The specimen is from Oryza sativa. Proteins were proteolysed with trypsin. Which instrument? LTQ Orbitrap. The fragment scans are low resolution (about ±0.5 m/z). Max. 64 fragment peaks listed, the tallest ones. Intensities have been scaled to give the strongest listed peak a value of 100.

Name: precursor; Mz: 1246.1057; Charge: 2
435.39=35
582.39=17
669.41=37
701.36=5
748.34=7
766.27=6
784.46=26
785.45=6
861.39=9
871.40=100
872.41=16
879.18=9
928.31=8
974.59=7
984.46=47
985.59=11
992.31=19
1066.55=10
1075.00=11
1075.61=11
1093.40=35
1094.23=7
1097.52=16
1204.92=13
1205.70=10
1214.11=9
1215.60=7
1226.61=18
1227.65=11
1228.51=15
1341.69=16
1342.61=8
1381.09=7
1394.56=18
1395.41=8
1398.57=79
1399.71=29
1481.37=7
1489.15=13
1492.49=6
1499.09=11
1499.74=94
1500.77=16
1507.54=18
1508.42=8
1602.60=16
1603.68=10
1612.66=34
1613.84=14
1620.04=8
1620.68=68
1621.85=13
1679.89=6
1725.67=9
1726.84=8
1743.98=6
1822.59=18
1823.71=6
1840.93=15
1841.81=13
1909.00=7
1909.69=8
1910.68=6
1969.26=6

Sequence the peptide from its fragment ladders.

A neutral mass of 2490.197 Da follows from the precursor at m/z 1246.1057 with charge 2+.

y ladder (C-terminus first), start = water + proton (19.018):
y? 435.39: +416.37 = residues left unassigned
y? 582.39: +147.00 = F
y? 669.41: +87.02 = S
y? 784.46: +115.05 = D
y? 871.40: +86.94 = S
y? 984.46: +113.06 = L/I
y? 1097.52: +113.06 = L/I
y? 1226.61: +129.09 = E
y? 1341.69: +115.08 = D
y? 1398.57: +56.88 = G
y? 1499.74: +101.17 = T
y? 1612.66: +112.92 = L/I
y? 1725.67: +113.01 = L/I
y? 1840.93: +115.26 = D
From the end of the y ladder to the whole peptide (MH+): 650.27 = residues left unassigned

We read the b series from the N-terminus, starting from a proton (1.007):
b? 879.18: +878.17 = residues left unassigned
b? 992.31: +113.13 = L/I
b? 1093.40: +101.09 = T
b? 1394.56: +301.16 = a mass that would fit D + W
b? 1507.54: +112.98 = L/I
b? 1620.68: +113.14 = L/I
b? 1909.69: +289.01 = a mass that would fit C(+57.02) + E

Sequence with mass gaps: <gap 650.27>DLLTGDELLSDSF<gap 416.37>. Mass does not tell L from I, so L stands for either.

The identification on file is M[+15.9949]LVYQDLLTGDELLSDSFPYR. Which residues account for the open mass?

650.27 = M[+15.9949]LVYQ (calculated 650.310)
416.37 = PYR (calculated 416.217)
Whole peptide: calculated 2490.199 Da, measured 2490.197.

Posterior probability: 0.99
What each peak is:
435.39: y3
582.39: y4
669.41: y5
748.34: b6-H2O
784.46: y6
785.45: y6 iso1
861.39: b7-H2O
871.40: y7
872.41: y7 iso1
879.18: b7
974.59: b8-H2O
984.46: y8
985.59: y8 iso1
992.31: b8
1066.55: y18++
1075.61: b9-H2O
1093.40: b9
1094.23: b9 iso1
1097.52: y9
1226.61: y10
1227.65: y10 iso1
1341.69: y11
1342.61: y11 iso1
1394.56: b12
1395.41: b12 iso1
1398.57: y12
1399.71: y12 iso1
1499.74: y13
1500.77: y13 iso1
1507.54: b13
1508.42: b13 iso1
1612.66: y14
1613.84: y14 iso1
1620.68: b14
1621.85: b14 iso1
1679.89: a15
1725.67: y15
1726.84: y15 iso1
1840.93: y16
1841.81: y16 iso1
1909.69: b17
1910.68: b17 iso1